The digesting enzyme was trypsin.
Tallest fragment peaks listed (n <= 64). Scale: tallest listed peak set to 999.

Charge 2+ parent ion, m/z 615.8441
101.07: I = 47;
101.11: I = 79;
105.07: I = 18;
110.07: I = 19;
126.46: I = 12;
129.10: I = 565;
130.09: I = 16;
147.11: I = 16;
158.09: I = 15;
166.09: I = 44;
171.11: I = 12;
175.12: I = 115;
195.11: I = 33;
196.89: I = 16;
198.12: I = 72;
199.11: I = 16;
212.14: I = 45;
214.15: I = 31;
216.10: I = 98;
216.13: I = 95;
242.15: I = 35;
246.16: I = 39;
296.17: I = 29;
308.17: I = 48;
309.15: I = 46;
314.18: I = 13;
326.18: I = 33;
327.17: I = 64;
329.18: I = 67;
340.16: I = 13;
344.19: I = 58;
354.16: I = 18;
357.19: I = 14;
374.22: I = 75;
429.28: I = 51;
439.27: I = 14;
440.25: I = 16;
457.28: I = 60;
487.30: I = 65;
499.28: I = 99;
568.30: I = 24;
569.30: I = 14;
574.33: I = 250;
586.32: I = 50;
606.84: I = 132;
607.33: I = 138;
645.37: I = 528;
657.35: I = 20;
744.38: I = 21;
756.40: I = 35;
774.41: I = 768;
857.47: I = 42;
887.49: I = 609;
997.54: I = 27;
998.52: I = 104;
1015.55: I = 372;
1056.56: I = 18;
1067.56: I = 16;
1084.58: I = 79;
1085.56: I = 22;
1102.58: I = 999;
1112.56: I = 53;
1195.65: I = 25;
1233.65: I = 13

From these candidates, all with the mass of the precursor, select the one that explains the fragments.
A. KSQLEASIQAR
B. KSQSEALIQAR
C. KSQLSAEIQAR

Option A. In terms of matched b and y ions, the counts are 19 for A, 12 for B and 15 for C.

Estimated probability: 0.99
Fragment assignments:
imm Q	101.07
a1	101.11
y1-NH3	158.09
y1	175.12
b2-H2O	198.12
b2-NH3	199.11
int QL-CO	214.15
int SQ	216.10
b2	216.13
int QL	242.15
y2	246.16
y6-H2O^2+	314.18
b3-H2O	326.18
b3-NH3	327.17
b6^2+	329.18
b3	344.19
y3-NH3	357.19
y3	374.22
a4	429.28
b4-H2O	439.27
b4-NH3	440.25
b4	457.28
y4	487.30
y9-H2O^2+	499.28
b5-H2O	568.30
b5-NH3	569.30
y5	574.33
b5	586.32
precursor-H2O^2+	606.84
precursor-NH3^2+	607.33
y6	645.37
b6	657.35
b7	744.38
y7-H2O	756.40
y7	774.41
b8	857.47
y8	887.49
y9-H2O	997.54
y9-NH3	998.52
y9	1015.55
b10	1056.56
y10-H2O	1084.58
y10-NH3	1085.56
y10	1102.58